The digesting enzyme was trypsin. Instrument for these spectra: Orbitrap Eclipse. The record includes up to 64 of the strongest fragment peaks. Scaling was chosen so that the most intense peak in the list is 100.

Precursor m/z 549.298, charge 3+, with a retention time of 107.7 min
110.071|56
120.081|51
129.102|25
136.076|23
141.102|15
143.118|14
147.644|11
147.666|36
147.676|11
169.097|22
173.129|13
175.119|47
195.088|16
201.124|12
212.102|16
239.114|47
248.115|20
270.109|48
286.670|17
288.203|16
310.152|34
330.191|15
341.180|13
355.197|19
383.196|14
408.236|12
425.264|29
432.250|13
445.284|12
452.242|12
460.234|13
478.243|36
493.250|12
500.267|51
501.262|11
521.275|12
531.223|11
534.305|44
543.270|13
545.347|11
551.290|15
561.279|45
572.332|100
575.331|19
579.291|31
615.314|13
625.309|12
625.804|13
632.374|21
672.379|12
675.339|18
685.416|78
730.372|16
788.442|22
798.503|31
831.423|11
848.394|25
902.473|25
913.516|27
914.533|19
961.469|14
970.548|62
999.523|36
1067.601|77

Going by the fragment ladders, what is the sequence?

Precursor: m/z 549.298; charge: 3+; neutral mass: 1644.872 Da.

y series | from C-terminus | start H2O + H+ (19.018):
y1 175.119: +156.101 = R
y2 288.203: +113.084 = L/I
y3 425.264: +137.061 = H
y4 572.332: +147.068 = F
y5 685.416: +113.084 = L/I
y6 798.503: +113.087 = L/I
y8 970.548: +172.045 = a gap consistent with D + G
y9 1067.601: +97.053 = P
From the last y ion up to MH+: 578.28 = a gap, not read here

b ions in order from the N-terminus, measured from a proton (1.007):
b2 239.114: +238.107 = a gap consistent with H + T
b3 310.152: +71.038 = A
b5 478.243: +168.091 = a gap consistent with A + P
b6 579.291: +101.048 = T
b 848.394: +269.103 = a gap, not read here
b 961.469: +113.075 = L/I

The steps fix (238.107 Da)A(168.091 Da)TP(172.045 Da)LLFHLR, where a mass stands for residues that they leave open. L = Leu or Ile.

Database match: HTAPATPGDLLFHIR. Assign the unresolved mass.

The gap of 238.107 is HT, calculated 238.107.
The gap of 168.091 is PA, calculated 168.090.
The gap of 172.045 is GD, calculated 172.048.
The whole peptide comes to 1644.874 Da, against 1644.872 measured.

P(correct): 0.99
Fragment assignments:
572.332: y4
685.416: y5
1067.601: y9
970.548: y8
110.071: Imm-H
120.081: Imm-F
270.109: int(PGD)
239.114: b2
175.119: y1
561.279: b6-H2O
534.305: y9^2
478.243: b5
310.152: b3
798.503: y6
579.291: b6
425.264: y3
848.394: b9
169.097: int(AP)
286.670: y4^2
288.203: y2
141.102: int(AP-CO)
961.469: b10
383.196: int(PGDL)
460.234: b5-H2O
341.180: int(TAPA)
408.236: y3-NH3